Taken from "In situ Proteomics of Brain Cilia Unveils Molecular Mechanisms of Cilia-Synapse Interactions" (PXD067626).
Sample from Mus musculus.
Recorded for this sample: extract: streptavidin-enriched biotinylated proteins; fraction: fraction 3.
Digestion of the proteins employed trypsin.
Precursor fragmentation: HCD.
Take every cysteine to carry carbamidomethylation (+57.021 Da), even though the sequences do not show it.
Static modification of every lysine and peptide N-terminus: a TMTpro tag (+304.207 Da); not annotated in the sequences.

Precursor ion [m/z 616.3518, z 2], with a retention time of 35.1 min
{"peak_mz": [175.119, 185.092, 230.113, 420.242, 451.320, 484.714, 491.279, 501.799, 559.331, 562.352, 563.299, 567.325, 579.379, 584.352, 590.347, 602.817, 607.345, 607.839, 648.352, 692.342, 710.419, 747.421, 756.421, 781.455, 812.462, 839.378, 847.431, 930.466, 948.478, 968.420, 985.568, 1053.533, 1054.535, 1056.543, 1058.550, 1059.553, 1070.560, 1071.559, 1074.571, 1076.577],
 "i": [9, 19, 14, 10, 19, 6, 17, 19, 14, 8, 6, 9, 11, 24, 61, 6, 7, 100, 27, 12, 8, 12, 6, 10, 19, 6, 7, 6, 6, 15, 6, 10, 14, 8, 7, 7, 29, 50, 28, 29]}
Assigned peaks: 230.113: y2, 584.352: y5, 812.462: y7, 420.242: b1, 648.352: b3, 747.421: b4, 501.799: b6++, 567.325: y5-NH3, 985.568: b6-NH3, 607.345: p-H2O++, 607.839: p-NH3++
Putative peptide: DIDVVRPN 90%
Formula: C47[13C]7H91N13[15N]2O17
Calculated mass: 1230.6893 Da
Precursor mass error: -0.2 ppm
Explained intensity: 36%
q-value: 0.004
Taxon: Mus musculus
Observed mass: 1230.689 Da
Stretches of unproven order: I2-D3, V5-R6, P7-N8